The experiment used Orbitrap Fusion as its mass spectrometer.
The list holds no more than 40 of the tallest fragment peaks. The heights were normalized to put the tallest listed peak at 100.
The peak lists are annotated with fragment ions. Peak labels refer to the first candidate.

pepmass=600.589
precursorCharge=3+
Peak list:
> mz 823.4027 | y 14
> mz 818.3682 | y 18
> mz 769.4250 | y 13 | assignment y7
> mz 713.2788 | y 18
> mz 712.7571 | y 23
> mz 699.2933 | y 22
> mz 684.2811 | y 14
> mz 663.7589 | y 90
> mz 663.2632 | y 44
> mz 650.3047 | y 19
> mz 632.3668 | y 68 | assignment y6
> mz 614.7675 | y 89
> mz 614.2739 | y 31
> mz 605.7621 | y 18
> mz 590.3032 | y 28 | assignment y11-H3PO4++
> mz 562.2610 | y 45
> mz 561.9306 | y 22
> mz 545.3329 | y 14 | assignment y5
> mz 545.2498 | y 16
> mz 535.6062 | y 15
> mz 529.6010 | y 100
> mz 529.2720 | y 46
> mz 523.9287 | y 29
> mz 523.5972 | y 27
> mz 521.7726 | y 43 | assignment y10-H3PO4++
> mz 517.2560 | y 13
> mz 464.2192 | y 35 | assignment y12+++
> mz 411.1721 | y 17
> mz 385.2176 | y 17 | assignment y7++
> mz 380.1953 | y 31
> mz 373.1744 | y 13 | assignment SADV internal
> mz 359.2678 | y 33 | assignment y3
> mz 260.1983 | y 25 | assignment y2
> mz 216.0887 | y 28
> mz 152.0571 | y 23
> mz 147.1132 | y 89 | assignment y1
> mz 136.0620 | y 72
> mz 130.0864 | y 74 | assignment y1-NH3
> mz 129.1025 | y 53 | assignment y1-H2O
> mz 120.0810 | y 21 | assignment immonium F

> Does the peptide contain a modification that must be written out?
Yes, phosphorylation on S3 and phosphorylation on S7.

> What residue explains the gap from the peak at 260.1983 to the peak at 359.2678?
The gap is 99.0695, which matches valine (V), residue mass 99.0684.

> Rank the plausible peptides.
QNS(ph)LHGS(ph)FHSADVLK
Confidence: 99%